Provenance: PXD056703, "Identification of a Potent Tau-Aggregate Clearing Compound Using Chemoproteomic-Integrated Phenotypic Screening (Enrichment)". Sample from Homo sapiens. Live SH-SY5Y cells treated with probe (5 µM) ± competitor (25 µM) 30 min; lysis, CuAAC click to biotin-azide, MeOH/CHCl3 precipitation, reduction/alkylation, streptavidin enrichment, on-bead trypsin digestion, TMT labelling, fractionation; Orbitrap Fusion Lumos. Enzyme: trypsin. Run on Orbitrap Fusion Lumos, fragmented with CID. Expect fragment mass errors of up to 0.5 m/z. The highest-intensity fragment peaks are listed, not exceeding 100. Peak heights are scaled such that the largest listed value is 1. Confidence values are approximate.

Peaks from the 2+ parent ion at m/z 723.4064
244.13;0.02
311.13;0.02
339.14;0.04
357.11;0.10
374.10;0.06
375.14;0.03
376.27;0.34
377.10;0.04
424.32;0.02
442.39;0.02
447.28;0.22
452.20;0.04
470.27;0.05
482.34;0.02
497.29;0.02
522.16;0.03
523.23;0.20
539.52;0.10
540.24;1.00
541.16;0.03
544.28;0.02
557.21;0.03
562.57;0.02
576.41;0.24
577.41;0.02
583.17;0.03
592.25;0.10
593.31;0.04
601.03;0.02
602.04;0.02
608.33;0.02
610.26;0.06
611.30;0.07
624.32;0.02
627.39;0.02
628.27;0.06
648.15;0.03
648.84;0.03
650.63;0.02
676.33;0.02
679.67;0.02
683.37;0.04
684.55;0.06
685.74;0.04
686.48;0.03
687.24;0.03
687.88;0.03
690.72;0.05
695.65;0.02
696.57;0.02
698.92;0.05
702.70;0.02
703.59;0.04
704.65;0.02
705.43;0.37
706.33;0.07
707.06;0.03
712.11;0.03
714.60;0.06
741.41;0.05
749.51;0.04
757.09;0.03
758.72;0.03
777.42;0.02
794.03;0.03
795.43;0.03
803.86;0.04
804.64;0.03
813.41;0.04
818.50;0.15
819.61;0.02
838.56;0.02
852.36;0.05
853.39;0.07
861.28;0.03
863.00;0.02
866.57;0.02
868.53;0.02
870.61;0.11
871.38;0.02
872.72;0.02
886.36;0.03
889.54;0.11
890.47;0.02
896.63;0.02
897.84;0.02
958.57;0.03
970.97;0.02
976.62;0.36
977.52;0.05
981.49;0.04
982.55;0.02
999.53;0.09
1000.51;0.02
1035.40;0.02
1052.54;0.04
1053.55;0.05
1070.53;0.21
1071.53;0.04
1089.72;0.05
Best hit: ENLISALEEAK(+229.16)
Estimated confidence: 99%
Mods: a TMT 6/10/11-plex tag on K11
Calculated monoisotopic mass: 1444.7976 Da
Error: +0.4 ppm
Protein match: Trifunctional purine biosynthetic protein adenosine-3 (GART, P22102)
Protein positions: 394-404
Organism: Homo sapiens
Stretches of unproven order: E1-N2
Labelled peaks: 244.13 b2, 339.14 b3-H2O, 357.11 b3, 376.27 y1, 377.10 y1 isotope, 447.28 y2, 452.20 b4-H2O, 470.27 b4, 540.24 b5-NH3, 541.16 b5-NH3 isotope, 576.41 y3, 577.41 y3 isotope, 610.26 b6-H2O, 611.30 b6-NH3, 628.27 b6, 705.43 y4, 706.33 y4 isotope, 741.41 b7, 818.50 y5, 819.61 y5 isotope, 852.36 b8-H2O, 870.61 b8, 889.54 y6, 890.47 y6 isotope, 958.57 y7-H2O, 976.62 y7, 977.52 y7 isotope, 981.49 b9-H2O, 999.53 b9, 1000.51 b9 isotope, 1052.54 b10-H2O, 1053.55 b10-NH3, 1070.53 b10, 1071.53 b10 isotope, 1089.72 y8